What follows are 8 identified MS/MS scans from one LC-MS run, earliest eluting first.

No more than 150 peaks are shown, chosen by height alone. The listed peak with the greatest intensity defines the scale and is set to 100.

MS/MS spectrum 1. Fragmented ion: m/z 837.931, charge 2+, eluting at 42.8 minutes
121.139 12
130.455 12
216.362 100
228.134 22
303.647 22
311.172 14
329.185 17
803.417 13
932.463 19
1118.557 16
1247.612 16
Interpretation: VQTVESVETAGAEVQK
P(correct): 90%
Modifications: none | Monoisotopic mass: 1673.8472 Da | Bonds covered: 6 of 15
Identified fragments:
y(8)	803.417
y(9) +E	932.463
y(11) +SV	1118.557
y(12) +E	1247.612
b(2) +VQ	228.134
b(3) +T	329.185
b(3)-H2O	311.172

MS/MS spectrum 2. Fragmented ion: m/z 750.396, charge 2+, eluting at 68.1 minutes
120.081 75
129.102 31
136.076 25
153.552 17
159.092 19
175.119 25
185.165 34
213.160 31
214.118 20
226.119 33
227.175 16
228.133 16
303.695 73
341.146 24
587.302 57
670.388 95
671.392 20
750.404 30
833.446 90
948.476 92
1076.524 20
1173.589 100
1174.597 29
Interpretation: VLNPQDYPVDLAR
P(correct): 99%
Modifications: none | Monoisotopic mass: 1498.7780 Da | Bonds covered: 6 of 12
Identified fragments:
y(1) +R	175.119
y(6)	670.388
y(7) +Y	833.446
y(8) +D	948.476
y(10) +PQ	1173.589
y(10)^2+	587.302
b(2) +VL	213.160
a(2)	185.165
PQ internal	226.119
LN internal	228.133
PQD internal	341.146
immonium Y	136.076
y(6) M+1	671.392
y(10) M+1	1174.597

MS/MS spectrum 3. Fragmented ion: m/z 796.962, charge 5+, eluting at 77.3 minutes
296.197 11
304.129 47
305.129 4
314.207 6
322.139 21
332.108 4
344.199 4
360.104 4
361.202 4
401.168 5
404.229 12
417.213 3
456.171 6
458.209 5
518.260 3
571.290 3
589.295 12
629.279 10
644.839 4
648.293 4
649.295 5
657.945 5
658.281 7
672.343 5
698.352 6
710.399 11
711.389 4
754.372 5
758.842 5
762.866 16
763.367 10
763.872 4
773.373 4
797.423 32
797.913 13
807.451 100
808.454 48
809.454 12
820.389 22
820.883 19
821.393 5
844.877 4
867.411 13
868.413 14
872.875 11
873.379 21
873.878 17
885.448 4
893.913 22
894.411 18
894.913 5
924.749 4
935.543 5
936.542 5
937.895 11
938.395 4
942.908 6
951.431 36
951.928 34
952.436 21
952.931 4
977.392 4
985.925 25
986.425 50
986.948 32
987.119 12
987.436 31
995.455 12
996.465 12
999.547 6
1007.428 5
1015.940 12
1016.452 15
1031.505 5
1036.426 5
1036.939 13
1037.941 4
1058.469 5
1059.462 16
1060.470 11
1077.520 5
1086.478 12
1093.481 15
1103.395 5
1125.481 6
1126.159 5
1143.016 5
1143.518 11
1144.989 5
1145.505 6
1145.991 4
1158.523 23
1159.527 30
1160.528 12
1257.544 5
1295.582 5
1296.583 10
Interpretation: SSFLTAPTSDLDKDDVGNSEDFDEDDETKPPFYKR
P(correct): 90%
Modifications: none | Monoisotopic mass: 3979.7759 Da | Bonds covered: 14 of 34
Identified fragments:
y(5)	710.399
y(6) +P	807.451
y(6)^2+	404.229
y(7) +K	935.543
y(11)^2+	698.352
y(12)^2+ +E	762.866
y(13)^2+ +D	820.389
y(14)^2+ +F	893.913
y(15)^2+ +D	951.431
y(16)^2+ +E	1015.940
y(17)^2+ +S	1059.462
y(19)^2+ +GN	1144.989
y(22)^3+ +DDV	873.379
y(29)^3+	1125.481
b(3) +SSF	322.139
y(12)-NH3^2+	754.372
y(15)-NH3^2+	942.908
y(16)-NH3^2+	1007.428
b(3)-H2O	304.129
b(4)-H2O	417.213
b(5)-H2O	518.260
b(6)-H2O	589.295
SED internal	332.108
DED internal	360.104
PTSD internal	401.168
PTSDLD internal	629.279
b(3)-H2O M+1	305.129
y(12)^2+ M+1	763.367
y(12)^2+ M+2	763.872
y(6) M+1	808.454
y(6) M+2	809.454
y(14)^2+ M+1	894.411
y(14)^2+ M+2	894.913
y(7) M+1	936.542
y(15)^2+ M+1	951.928
y(15)^2+ M+2	952.436
y(15)^2+ M+3	952.931

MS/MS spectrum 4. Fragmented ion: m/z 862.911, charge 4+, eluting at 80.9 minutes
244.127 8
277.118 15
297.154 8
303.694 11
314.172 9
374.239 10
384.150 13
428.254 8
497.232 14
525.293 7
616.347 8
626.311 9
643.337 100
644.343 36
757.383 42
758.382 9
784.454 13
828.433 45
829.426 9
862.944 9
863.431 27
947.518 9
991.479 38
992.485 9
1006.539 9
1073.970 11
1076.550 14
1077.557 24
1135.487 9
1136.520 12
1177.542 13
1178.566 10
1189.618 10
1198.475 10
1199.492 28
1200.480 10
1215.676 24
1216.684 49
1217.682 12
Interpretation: AGISVDKLYELNPEHM(ox)THGYWYANPGDNIK
P(correct): 90%
Modifications: oxidation on M16 | Monoisotopic mass: 3447.6194 Da | Bonds covered: 10 of 29
Identified fragments:
y(3) +NIK	374.239
y(6) +PGD	643.337
y(7) +N	757.383
y(8) +A	828.433
y(9) +Y	991.479
y(10) +W	1177.542
b(5)	428.254
b(8) +DKL	784.454
b(9) +Y	947.518
b(10) +E	1076.550
b(20)^2+	1136.520
y(6)-NH3	626.311
DK internal	244.127
NPGD internal	384.150
PGDNI internal	497.232
y(6) M+1	644.343
y(7) M+1	758.382
y(9) M+1	992.485

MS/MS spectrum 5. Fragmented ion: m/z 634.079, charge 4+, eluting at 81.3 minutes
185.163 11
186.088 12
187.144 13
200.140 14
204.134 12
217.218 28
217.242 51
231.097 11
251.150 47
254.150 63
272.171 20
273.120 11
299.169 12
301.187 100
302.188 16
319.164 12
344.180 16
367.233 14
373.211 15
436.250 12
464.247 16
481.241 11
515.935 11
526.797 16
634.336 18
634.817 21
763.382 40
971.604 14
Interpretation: LHTELLKEDTLHDFYTLYPGK
P(correct): 90%
Modifications: none | Monoisotopic mass: 2532.2900 Da | Bonds covered: 6 of 20
Identified fragments:
y(2) +GK	204.134
y(3) +P	301.187
y(4) +Y	464.247
b(2) +LH	251.150
b(4) +TE	481.241
b(13)^3+	515.935
TEL internal	344.180
y(3) M+1	302.188

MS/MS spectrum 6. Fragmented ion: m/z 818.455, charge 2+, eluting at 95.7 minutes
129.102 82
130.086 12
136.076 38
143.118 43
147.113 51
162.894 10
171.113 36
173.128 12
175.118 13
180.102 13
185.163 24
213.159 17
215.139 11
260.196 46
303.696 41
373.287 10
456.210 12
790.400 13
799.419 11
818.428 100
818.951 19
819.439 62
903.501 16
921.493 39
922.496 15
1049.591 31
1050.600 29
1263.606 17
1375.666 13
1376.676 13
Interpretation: GLTDSIKEFGSQILK
P(correct): 90%
Modifications: none | Monoisotopic mass: 1634.8879 Da | Bonds covered: 6 of 14
Identified fragments:
y(1) +K	147.113
y(2) +L	260.196
y(3) +I	373.287
y(8)	921.493
y(9) +K	1049.591
b(2) +GL	171.113
b(12)	1263.606
b(13) +I	1376.676
y(1)-H2O	129.102
y(1)-NH3	130.086
y(8)-H2O	903.501
b(5)-H2O	456.210
a(2)	143.118
LT internal	215.139
y(8) M+1	922.496
y(9) M+1	1050.600

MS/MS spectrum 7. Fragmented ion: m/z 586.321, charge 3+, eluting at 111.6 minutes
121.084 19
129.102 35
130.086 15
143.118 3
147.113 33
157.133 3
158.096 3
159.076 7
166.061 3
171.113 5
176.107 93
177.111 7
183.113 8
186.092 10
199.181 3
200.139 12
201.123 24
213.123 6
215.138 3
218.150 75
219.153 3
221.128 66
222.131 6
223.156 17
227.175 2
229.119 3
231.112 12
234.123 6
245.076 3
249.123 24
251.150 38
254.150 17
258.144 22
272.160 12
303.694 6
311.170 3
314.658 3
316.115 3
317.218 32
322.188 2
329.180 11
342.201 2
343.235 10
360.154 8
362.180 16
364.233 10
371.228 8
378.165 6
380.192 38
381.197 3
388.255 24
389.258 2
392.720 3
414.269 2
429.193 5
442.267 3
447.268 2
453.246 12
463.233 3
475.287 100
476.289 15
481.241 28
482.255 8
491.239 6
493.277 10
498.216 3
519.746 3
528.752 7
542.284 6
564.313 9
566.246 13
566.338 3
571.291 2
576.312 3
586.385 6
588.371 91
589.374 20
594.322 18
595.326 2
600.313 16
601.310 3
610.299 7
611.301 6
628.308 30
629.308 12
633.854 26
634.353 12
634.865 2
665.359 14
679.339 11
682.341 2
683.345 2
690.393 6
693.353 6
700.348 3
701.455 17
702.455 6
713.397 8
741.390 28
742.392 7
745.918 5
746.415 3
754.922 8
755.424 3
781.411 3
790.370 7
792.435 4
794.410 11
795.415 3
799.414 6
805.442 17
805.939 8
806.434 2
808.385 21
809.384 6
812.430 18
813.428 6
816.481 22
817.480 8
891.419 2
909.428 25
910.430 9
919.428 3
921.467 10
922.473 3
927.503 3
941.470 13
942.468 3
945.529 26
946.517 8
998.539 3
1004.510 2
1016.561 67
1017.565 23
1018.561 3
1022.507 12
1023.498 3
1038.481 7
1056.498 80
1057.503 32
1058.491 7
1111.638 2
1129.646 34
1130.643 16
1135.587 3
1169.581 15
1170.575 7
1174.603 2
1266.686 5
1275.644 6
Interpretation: FTELHLAEDILSAVAK
P(correct): 99%
Modifications: none | Monoisotopic mass: 1755.9407 Da | Bonds covered: 15 of 15
Identified fragments:
y(1) +K	147.113
y(2) +A	218.150
y(3) +V	317.218
y(4) +A	388.255
y(5) +S	475.287
y(6) +L	588.371
y(7) +I	701.455
y(8) +D	816.481
y(9) +E	945.529
y(10) +A	1016.561
y(11) +L	1129.646
y(12)^2+ +H	633.854
y(13)^2+ +L	690.393
y(14)^2+ +E	754.922
y(15)^2+ +T	805.442
b(2) +FT	249.123
b(3) +E	378.165
b(5) +LH	628.308
b(5)^2+	314.658
b(6) +L	741.390
b(7) +A	812.430
b(8) +E	941.470
b(9) +D	1056.498
b(9)^2+	528.752
b(10) +I	1169.581
y(1)-H2O	129.102
y(1)-NH3	130.086
y(2)-H2O	200.139
y(2)-NH3	201.123
y(4)-NH3	371.228
y(11)-H2O	1111.638
y(14)-H2O^2+	745.918
b(2)-H2O	231.112
b(3)-H2O	360.154
b(5)-H2O	610.299
b(9)-H2O	1038.481
b(9)-H2O^2+	519.746
a(2)	221.128
a(5)	600.313
a(6)	713.397
AV-CO internal	143.118
SA internal	159.076
AV internal	171.113
IL-CO internal	199.181
LH-CO internal	223.156
IL internal	227.175
DI internal	229.119
ED internal	245.076
LH internal	251.150
LSA-H2O internal	254.150
SAV internal	258.144
LSA internal	272.160
AED internal	316.115
HLA internal	322.188
SAVA internal	329.180
DIL internal	342.201
ELH-H2O internal	362.180
LHL internal	364.233
ELH internal	380.192
TELH internal	481.241
ELHL internal	493.277
y(2) M+1	219.153
a(2) M+1	222.131
ELH internal M+1	381.197
y(4) M+1	389.258
y(5) M+1	476.289
y(6) M+1	589.374
b(5) M+1	629.308
y(12)^2+ M+1	634.353
y(7) M+1	702.455
b(6) M+1	742.392
y(14)-H2O^2+ M+1	746.415
y(14)^2+ M+1	755.424
y(15)^2+ M+1	805.939
y(15)^2+ M+2	806.434
b(7) M+1	813.428
y(8) M+1	817.480
b(8) M+1	942.468
y(10) M+1	1017.565
y(10) M+2	1018.561
b(9) M+1	1057.503
y(11) M+1	1130.643
b(10) M+1	1170.575

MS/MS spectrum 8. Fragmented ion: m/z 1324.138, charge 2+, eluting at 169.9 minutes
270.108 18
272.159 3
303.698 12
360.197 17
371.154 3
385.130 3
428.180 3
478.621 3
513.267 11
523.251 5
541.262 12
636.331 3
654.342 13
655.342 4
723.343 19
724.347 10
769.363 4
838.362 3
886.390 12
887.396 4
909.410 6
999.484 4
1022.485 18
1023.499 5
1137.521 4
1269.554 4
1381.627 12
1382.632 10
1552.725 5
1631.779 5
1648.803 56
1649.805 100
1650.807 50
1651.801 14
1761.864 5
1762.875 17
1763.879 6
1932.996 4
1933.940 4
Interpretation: VMDPGDTGLLPGILMDIADFTDANR
P(correct): 90%
Modifications: none | Monoisotopic mass: 2646.2669 Da | Bonds covered: 9 of 24
Identified fragments:
y(3) +ANR	360.197
y(6) +FTD	723.343
y(7) +D	838.362
y(8) +A	909.410
y(9) +I	1022.485
y(10) +D	1137.521
y(12) +LM	1381.627
y(15) +PGI	1648.803
y(16) +L	1761.864
b(9)	886.390
b(10) +L	999.484
y(15)-NH3	1631.779
DPG internal	270.108
TGL internal	272.159
PGDT internal	371.154
PGDTGL internal	541.262
y(6) M+1	724.347
b(9) M+1	887.396
y(12) M+1	1382.632
y(15) M+1	1649.805
y(15) M+2	1650.807
y(15) M+3	1651.801

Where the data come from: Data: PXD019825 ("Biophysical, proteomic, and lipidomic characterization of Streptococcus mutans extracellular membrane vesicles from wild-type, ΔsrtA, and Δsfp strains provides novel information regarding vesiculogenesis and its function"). The biological source of the sample is Streptococcus mutans serotype C. Digestion: trypsin. Run on Q Exactive HF.